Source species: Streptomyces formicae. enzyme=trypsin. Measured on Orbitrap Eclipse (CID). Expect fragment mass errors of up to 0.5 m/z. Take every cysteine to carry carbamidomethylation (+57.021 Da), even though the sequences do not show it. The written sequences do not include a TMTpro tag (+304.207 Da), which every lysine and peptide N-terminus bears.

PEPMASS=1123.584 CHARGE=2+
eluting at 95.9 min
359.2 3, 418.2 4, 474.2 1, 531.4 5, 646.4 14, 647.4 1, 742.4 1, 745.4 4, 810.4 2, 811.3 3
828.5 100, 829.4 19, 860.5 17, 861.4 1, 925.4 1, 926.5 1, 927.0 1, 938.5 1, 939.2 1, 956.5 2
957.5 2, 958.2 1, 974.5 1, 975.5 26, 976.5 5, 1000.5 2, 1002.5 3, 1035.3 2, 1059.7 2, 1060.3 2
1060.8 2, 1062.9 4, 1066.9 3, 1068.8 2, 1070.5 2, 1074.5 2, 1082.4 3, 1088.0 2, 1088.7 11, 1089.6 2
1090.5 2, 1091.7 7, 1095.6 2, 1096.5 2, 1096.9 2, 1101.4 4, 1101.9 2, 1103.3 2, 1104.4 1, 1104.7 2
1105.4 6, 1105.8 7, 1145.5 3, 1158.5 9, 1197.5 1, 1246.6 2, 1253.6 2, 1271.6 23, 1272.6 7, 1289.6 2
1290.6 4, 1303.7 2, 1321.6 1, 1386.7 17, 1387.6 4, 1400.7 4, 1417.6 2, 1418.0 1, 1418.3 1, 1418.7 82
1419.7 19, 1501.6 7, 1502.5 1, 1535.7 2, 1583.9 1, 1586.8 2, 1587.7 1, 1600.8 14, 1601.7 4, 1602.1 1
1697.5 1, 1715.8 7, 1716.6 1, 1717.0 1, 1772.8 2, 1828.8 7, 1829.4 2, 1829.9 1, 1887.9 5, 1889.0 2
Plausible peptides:
- LIDVDDLGTGDPAWDLAR	high
PTMs: only the fixed ones
Elemental formula: C93[13C]7H157N23[15N]2O33
Calculated monoisotopic mass: 2245.1551 Da
Share of listed intensity explained: 80%
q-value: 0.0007
Taxon: Streptomyces formicae
Measured neutral mass: 2245.153 Da
Identified fragments:
- 359.2: y3
- 418.2: b1
- 474.2: y4
- 531.4: b2
- 646.4: b3
- 647.4: b3 13C
- 745.4: b4
- 828.5: y7
- 829.4: y7 13C
- 860.5: b5
- 861.4: b5 13C
- 975.5: b6
- 976.5: b6 13C
- 1000.5: y9
- 1088.7: b7
- 1089.6: b7 13C
- 1101.4: y10
- 1145.5: b8
- 1158.5: y11
- 1271.6: y12
- 1272.6: y12 13C
- 1303.7: b10
- 1386.7: y13
- 1387.6: y13 13C
- 1400.7: b11-H2O
- 1418.7: b11
- 1419.7: b11 13C
- 1501.6: y14
- 1502.5: y14 13C
- 1586.8: b13
- 1587.7: b13 13C
- 1600.8: y15
- 1601.7: y15 13C
- 1715.8: y16
- 1716.6: y16 13C
- 1828.8: y17
- 1887.9: b15
- 1889.0: b15 13C